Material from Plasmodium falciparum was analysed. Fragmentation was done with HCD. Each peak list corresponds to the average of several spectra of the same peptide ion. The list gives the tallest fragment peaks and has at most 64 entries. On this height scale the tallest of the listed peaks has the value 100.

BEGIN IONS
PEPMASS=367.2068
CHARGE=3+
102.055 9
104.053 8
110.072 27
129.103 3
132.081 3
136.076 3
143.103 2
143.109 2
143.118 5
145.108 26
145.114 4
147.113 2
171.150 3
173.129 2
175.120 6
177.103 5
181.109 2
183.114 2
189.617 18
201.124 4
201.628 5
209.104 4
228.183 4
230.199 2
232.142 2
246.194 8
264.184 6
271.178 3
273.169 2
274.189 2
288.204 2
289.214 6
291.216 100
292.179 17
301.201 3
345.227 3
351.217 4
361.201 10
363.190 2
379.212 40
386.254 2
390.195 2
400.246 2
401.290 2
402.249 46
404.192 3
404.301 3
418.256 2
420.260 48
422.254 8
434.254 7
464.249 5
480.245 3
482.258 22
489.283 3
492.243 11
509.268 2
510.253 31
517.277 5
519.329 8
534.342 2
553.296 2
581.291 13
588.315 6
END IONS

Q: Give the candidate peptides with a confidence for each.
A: (itraq4)-FSMAVEK(itraq4) (99%)

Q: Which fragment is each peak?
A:
  102.055 E immonium
  104.053 M immonium
  145.108 cleaved tag
  201.628 y2-H2O(2+)
  264.184 a1
  274.189 y1-NH3
  291.216 y1
  292.179 b1
  351.217 a2
  379.212 b2
  402.249 y2-H2O
  420.260 y2
  482.258 a3
  492.243 b3-H2O
  510.253 b3
  519.329 y3
  553.296 a4
  581.291 b4

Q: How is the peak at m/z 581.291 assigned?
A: For m/z 581.291, the assignment is b4: the first 4 residues (FSMA), charge 1+.

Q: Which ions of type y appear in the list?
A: y1, y2 and y3.

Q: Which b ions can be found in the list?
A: b1, b2, b3 and b4.